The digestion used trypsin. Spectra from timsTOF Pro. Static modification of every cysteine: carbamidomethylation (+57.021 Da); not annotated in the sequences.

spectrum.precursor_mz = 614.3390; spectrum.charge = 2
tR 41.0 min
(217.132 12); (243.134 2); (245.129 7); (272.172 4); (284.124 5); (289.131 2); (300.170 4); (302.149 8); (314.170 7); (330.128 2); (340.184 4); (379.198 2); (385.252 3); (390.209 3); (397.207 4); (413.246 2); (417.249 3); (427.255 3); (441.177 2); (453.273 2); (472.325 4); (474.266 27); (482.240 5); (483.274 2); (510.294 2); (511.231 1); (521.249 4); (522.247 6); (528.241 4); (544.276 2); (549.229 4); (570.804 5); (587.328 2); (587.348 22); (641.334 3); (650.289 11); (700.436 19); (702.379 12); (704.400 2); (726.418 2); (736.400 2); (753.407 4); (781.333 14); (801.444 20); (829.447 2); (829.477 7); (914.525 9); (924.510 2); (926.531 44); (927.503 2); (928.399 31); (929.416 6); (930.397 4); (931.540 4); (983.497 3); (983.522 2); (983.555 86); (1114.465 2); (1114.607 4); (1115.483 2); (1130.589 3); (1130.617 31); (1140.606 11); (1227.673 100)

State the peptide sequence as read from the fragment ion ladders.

Precursor m/z 614.3390, charge 2+, neutral mass 1226.663 Da.

y fragments, read from the C-terminus, starting with one water and one proton (19.018):
y(n) 417.249: +398.231 = unidentified residues
y(n) 474.266: +57.017 = G
y(n) 587.348: +113.082 = L/I
y(n) 700.436: +113.088 = L/I
y(n) 829.477: +129.041 = E
y(n) 926.531: +97.054 = P
y(n) 983.555: +57.024 = G
y(n) 1130.617: +147.062 = F
From the last y ion to the intact peptide (MH+): 97.05 = P

b series, read from the N-terminus, beginning at a proton (1.007):
b2 245.129: +244.122 = perhaps F + P, or L/I + M (order unknown)
b3 302.149: +57.020 = G
b5 528.241: +226.092 = perhaps E + P (order unknown)
b6 641.334: +113.093 = L/I
b(n) 924.510: +283.176 = unidentified residues
MH+ minus water minus the last b ion: 285.15 = perhaps E + R, or V + W (order unknown)

From b 924.510, y 417.249 and the neutral mass: 113.08 = L/I

That gives PFGPELLGL<285.15>; these steps do not settle the rest. Read L as L or I.

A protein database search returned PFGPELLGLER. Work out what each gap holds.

285.15 = ER (calculated 285.144)
Total: 1226.666 Da calculated, 1226.663 Da from the precursor.

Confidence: 99%
Annotated peaks:
417.25 → y3
474.27 → y4
587.35 → y5
700.44 → y6
829.48 → y7
926.53 → y8
983.56 → y9
1130.62 → y10
245.13 → b2
302.15 → b3
528.24 → b5
641.33 → b6
924.51 → b9
483.27 → y9-H2O^2+
736.40 → b7-H2O
217.13 → a2
1227.67 → p
243.13 → internal EL
284.12 → internal GPE
340.18 → internal PEL
397.21 → internal GPEL
453.27 → internal PELL
510.29 → internal PELLG